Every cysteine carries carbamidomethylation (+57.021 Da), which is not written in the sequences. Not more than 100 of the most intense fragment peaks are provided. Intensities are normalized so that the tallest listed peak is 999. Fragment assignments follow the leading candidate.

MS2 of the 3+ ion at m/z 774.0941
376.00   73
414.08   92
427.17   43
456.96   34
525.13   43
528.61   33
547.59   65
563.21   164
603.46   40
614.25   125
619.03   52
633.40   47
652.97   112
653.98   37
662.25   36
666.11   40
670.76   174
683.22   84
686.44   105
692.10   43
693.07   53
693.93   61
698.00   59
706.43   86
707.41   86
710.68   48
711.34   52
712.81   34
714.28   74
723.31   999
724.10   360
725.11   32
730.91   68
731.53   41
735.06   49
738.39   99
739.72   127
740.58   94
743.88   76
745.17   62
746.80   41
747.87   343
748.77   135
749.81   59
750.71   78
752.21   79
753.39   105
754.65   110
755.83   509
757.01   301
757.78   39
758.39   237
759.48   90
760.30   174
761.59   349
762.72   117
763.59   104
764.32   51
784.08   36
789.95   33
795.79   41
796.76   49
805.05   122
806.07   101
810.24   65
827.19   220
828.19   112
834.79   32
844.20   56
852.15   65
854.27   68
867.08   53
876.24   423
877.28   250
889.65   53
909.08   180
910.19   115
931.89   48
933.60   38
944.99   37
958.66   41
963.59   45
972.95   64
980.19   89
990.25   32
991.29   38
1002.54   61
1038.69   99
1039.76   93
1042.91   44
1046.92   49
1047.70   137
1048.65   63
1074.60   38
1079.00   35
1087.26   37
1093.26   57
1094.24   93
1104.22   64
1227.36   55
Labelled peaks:
376.00	y4
525.13	b5
614.25	y12++
652.97	y6
653.98	y6 13C
670.76	y13++
683.22	a7
706.43	b14++
755.83	y15++
805.05	y16++
810.24	b8
852.15	y8
909.08	y9
910.19	y9 13C
980.19	b10
1047.70	y21++
1227.36	y12
Top candidate: IINIASVVGLIGNFGQANYSAAK
Probability correct: 99%
Modifications: none
Calculated monoisotopic mass: 2319.2587 Da
Share of listed intensity explained: 20%
Observed mass: 2319.260 Da
Order not shown by the fragments: N3-A5, S6-V7, G9-L10, G12-F14, Q16-A17, N18-Y19, S20-K23

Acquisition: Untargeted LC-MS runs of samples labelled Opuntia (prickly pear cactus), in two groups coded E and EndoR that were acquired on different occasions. The protease used was trypsin. Fragmentation used: CID. Fragment m/z values are accurate only to about 0.5.